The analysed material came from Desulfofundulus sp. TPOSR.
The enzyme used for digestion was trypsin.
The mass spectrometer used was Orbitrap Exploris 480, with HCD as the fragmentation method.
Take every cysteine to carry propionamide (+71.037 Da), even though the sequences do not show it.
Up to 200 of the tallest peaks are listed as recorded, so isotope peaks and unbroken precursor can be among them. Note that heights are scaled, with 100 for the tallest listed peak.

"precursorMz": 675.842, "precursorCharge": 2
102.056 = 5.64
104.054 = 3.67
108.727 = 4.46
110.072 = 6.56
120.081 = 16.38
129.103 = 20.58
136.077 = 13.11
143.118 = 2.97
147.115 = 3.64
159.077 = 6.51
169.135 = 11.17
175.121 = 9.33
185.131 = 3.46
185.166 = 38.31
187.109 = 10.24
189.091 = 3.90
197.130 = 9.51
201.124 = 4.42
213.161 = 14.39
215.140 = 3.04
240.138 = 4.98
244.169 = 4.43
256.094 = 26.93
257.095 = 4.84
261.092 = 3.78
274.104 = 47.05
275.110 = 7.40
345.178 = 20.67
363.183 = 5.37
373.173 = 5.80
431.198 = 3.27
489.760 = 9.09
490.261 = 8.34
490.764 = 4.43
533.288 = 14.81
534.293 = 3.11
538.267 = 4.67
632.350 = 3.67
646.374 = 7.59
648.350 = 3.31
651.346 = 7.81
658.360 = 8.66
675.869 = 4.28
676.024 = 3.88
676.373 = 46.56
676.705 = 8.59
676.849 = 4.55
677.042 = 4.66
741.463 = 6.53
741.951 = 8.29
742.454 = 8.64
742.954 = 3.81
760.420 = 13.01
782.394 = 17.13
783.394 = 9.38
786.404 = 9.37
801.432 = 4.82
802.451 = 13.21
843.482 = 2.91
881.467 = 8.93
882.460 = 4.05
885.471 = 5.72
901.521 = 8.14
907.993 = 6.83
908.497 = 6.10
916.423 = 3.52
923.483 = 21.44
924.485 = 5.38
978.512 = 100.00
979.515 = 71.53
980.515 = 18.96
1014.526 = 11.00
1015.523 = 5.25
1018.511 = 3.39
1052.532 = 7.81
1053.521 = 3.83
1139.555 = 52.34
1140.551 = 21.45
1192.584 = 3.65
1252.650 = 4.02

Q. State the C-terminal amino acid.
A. R, arginine.

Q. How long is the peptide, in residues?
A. Number of residues: 12.

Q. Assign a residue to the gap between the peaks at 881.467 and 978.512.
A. Between the peaks lies a gap of 97.045, matching proline (P), for which the residue mass is 97.053.

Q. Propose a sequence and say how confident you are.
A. ASN[Deamidated]VPVMLEAYR (confidence 0.99)

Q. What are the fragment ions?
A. 102.056 is immonium E | 104.054 is immonium M | 136.077 is immonium Y | 159.077 is b2 | 175.121 is y1 | 256.094 is b3-H2O | 257.095 is b3-H2O isotope | 274.104 is b3 | 275.110 is b3 isotope | 345.178 is a4 | 373.173 is b4 | 489.760 is y8²⁺ | 490.261 is y8²⁺ isotope | 490.764 is y8²⁺ 2nd isotope | 538.267 is y4 | 651.346 is y5 | 782.394 is y6 | 783.394 is y6 isotope | 881.467 is y7 | 978.512 is y8 | 979.515 is y8 isotope | 980.515 is y8 2nd isotope | 1192.584 is y10

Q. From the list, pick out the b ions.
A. b2, b3 and b4.

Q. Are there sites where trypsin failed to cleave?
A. None present.

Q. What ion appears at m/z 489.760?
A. m/z 489.760 represents y8²⁺, namely the last 8 residues (PVMLEAYR), charge 2+.